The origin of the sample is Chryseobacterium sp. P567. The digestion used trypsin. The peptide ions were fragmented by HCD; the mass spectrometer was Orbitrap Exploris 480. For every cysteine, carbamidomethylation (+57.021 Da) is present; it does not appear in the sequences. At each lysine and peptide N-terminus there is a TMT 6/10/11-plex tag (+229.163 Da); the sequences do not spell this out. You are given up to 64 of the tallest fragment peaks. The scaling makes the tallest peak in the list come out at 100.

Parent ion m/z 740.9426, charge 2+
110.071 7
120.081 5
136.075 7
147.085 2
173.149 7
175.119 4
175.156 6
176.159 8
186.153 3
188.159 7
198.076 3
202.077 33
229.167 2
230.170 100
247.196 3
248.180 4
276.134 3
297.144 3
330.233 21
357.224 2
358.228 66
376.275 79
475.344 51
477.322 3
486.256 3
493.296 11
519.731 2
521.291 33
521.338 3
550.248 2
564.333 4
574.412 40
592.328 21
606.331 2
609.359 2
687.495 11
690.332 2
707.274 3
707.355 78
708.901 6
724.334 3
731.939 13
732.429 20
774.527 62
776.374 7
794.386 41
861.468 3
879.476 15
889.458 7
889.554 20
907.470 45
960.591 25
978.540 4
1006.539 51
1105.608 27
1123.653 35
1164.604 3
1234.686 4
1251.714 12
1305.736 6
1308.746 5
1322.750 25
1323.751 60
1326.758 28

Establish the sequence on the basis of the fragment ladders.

The precursor, m/z 740.9426 with charge state 2+, has neutral mass 1479.871 Da.

y series, read from the C-terminus, beginning at water plus a proton (19.018):
y1 376.275: +357.257 = K(+229.16)
y2 475.344: +99.069 = V
y3 574.412: +99.068 = V
y4 687.495: +113.083 = L/I
y5 774.527: +87.032 = S
y6 889.554: +115.027 = D
y7 960.591: +71.037 = A
y8 1123.653: +163.062 = Y
MH+ minus the last y ion: 357.22 = Q with the terminal +229.16

b ladder, starting at 1.007 for a proton, read from the N-terminus:
b1 358.228: +357.221 = Q with the terminal +229.16
b2 521.291: +163.063 = Y
b3 592.328: +71.037 = A
b4 707.355: +115.027 = D
b5 794.386: +87.031 = S
b6 907.470: +113.084 = L/I
b7 1006.539: +99.069 = V
b8 1105.608: +99.069 = V
Mass difference, last b ion to MH+ minus H2O: 357.26 = K(+229.16)

The peptide that matches is QYADSIVVK, with a calculated mass of 1479.870 Da. Telling L from I takes more than these masses.

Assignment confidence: near certain, 99%
Peak annotations: {"136.075": "Y immonium", "230.170": "whole tag", "330.233": "a1", "358.228": "b1", "376.275": "y1", "475.344": "y2", "493.296": "a2", "521.291": "b2", "564.333": "a3", "574.412": "y3", "592.328": "b3", "687.495": "y4", "690.332": "b4-NH3", "707.355": "b4", "731.939": "prec-H2O^2", "732.429": "prec-NH3^2", "774.527": "y5", "776.374": "b5-H2O", "794.386": "b5", "879.476": "a6", "889.458": "b6-H2O", "889.554": "y6", "907.470": "b6", "960.591": "y7", "978.540": "a7", "1006.539": "b7", "1105.608": "b8", "1123.653": "y8"}